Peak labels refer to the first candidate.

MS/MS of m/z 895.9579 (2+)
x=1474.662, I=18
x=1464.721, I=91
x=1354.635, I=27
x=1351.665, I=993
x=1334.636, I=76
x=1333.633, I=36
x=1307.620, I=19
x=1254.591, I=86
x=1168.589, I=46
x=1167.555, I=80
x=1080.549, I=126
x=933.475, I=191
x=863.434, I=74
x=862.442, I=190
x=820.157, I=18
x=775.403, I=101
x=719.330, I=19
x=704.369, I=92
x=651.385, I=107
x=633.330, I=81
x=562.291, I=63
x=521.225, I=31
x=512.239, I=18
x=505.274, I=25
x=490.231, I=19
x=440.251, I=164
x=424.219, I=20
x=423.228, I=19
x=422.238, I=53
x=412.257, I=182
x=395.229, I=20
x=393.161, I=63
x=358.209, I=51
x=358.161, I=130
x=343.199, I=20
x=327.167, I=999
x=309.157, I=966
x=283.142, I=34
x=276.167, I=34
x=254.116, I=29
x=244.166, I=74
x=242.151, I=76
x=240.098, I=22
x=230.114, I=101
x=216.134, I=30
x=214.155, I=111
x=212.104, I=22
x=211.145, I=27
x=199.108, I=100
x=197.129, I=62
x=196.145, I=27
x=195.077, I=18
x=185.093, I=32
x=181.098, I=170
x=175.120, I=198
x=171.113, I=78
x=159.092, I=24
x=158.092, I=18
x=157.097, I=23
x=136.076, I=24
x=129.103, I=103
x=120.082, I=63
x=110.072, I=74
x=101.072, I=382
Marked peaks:
ion	m/z
y1	175.120
y2	276.167
y4	505.274
y5	562.291
y6	633.330
y7	704.369
y8	775.403
y9	862.442
y10	933.475
y11	1080.549
y12	1167.555
y13	1254.591
y14	1351.665
y15	1464.721
b2	199.108
b3	327.167
b4	440.251
y1-NH3	158.092
y14-H2O	1333.633
y14-NH3	1334.636
b2-H2O	181.098
b3-H2O	309.157
b4-H2O	422.238
b4-NH3	423.228
a2	171.113
a4	412.257
internal-PS-CO	157.097
internal-PS	185.093
internal-LP	211.145
internal-TQ-H2O	212.104
internal-QL-CO	214.155
internal-TQ	230.114
internal-QL	242.151
internal-TQL	343.199
internal-PSSFA	490.231
imm Q	101.072
imm F	120.082
Proposed sequence: PTQLPSSFASAAAGQTTR
Probability correct: 99%
Mods: none
Monoisotopic mass: 1789.8959 Da
Explained intensity: 84%
Bonds covered: 15 of 17
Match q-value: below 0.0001
Taxon: Neurospora crassa
Order not shown by the fragments: P1-T2, Q15-T16

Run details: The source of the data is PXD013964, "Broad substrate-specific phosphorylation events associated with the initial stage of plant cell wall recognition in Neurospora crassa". Sample origin: Neurospora crassa. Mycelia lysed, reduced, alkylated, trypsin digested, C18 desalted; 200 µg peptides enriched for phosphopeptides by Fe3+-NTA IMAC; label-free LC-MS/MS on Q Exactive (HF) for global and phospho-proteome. The protease here was trypsin.